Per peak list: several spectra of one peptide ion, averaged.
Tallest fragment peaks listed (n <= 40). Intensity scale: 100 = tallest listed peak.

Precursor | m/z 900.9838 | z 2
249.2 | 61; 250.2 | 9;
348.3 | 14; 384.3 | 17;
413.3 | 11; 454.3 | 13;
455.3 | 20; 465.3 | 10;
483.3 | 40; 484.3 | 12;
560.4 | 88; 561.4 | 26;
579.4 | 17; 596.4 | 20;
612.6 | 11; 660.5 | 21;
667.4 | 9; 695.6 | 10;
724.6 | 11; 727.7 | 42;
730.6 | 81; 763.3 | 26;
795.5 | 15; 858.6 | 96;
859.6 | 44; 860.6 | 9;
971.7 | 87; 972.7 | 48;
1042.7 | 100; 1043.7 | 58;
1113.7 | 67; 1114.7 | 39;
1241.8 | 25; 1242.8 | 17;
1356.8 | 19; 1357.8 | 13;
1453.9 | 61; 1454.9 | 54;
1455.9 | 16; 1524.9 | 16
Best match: IYAPDQAALQAVGGTGIR (very strong)
Chemical formula: C79H129N23O25
Monoisotopic mass: 1799.9530 Da
Intensity explained: 79%
Bond coverage: 8 of 17
Order taken from the database: I1-Y2, D5-Q6, A11-R18
Annotation:
y8 730.6
y9 858.6
y10 971.7
y11 1042.7
y12 1113.7
y14 1356.8
y15 1453.9
y15++ 727.7
y16 1524.9
y16++ 763.3
b3 348.3
y13-H2O++ 612.6
a2 249.2
a6 660.5
y6 or b5 560.4
y13 or b12 1241.8
y9 iso1 859.6
y10 iso1 972.7
y11 iso1 1043.7
y12 iso1 1114.7
y14 iso1 1357.8
y15 iso1 1454.9

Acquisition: Sample from Zea mays. Which fragmentation method? HCD. Low-resolution MS/MS; allow 0.5 m/z on fragment masses.